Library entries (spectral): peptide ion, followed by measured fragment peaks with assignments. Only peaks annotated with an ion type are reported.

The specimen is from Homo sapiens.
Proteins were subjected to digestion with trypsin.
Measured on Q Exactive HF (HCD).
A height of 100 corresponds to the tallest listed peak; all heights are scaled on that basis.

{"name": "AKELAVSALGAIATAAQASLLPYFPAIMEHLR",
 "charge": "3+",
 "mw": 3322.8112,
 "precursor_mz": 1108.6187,
 "peaks": {"169.097": [6, "internal PA"], "173.092": [6, "internal AT"], "175.119": [7, "y1"], "200.103": [13, "internal AQ"], "200.139": [10, "b2"], "233.129": [22, "internal PY-CO"], "242.150": [7, "internal ALG"], "261.124": [30, "internal PY"], "271.140": [8, "internal AAQ"], "311.172": [10, "b3-H2O"], "313.187": [7, "internal ALGA"], "314.170": [6, "internal ELA"], "315.167": [6, "internal ATAA"], "329.182": [12, "b3"], "400.218": [12, "internal QASL"], "408.192": [11, "internal PYF"], "425.263": [16, "y3"], "442.267": [14, "b4"], "483.764": [7, "y8^2"], "495.294": [6, "b5-H2O"], "513.304": [20, "b5"], "554.302": [7, "y4"], "557.298": [7, "y9^2"], "612.372": [18, "b6"], "684.397": [5, "b15^2"], "685.341": [10, "y5"], "699.402": [6, "b7"], "770.441": [7, "b8"], "798.430": [6, "y6"], "869.470": [6, "y7"], "883.525": [9, "b9"], "940.547": [5, "b10"], "966.519": [55, "y8"], "1011.584": [12, "b11"], "1113.589": [13, "y9"], "1124.669": [8, "b12"], "1195.703": [5, "b13"], "1276.651": [6, "y10"], "1356.682": [5, "y11-NH3"], "1373.706": [100, "y11"], "1486.789": [13, "y12"], "1686.910": [5, "y14"]}}
Estimated confidence: near certain

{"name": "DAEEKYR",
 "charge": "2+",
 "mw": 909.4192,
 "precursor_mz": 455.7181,
 "peaks": {"136.076": [33, "imm(Y)"], "158.093": [30, "y1-NH3"], "159.077": [39, "a2"], "175.119": [100, "y1"], "187.072": [20, "b2"], "338.182": [20, "y2"], "353.682": [11, "y5-H2O^2"], "398.208": [8, "y6^2"], "466.278": [23, "y3"], "595.316": [34, "y4"], "724.363": [27, "y5"]}}
Estimated confidence: near certain

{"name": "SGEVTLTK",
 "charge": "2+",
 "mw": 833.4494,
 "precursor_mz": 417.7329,
 "peaks": {"129.103": [100, "y1-H2O"], "130.087": [28, "y1-NH3"], "145.061": [22, "b2"], "147.113": [36, "y1"], "230.151": [6, "y2-H2O"], "248.161": [25, "y2"], "274.103": [4, "b3"], "361.248": [4, "y3"], "462.293": [13, "y4"], "561.361": [13, "y5"], "747.432": [5, "y7"]}}
Estimated confidence: near certain

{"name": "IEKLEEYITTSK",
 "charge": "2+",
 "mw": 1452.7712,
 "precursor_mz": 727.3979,
 "peaks": {"129.103": [100, "y1-H2O"], "130.086": [13, "y1-NH3"], "136.076": [44, "imm(Y)"], "147.113": [15, "y1"], "215.140": [25, "a2"], "234.146": [18, "y2"], "243.134": [19, "b2"], "335.193": [14, "y3"], "371.231": [13, "b3"], "422.159": [8, "internal EEY"], "436.243": [35, "y4"], "484.316": [16, "b4"], "535.239": [8, "internal LEEY"], "549.328": [5, "y5"], "606.335": [15, "y10^2"], "712.392": [13, "y6"], "841.434": [13, "y7"], "970.479": [38, "y8"], "1083.565": [34, "y9"], "1211.661": [12, "y10"]}}
Estimated confidence: near certain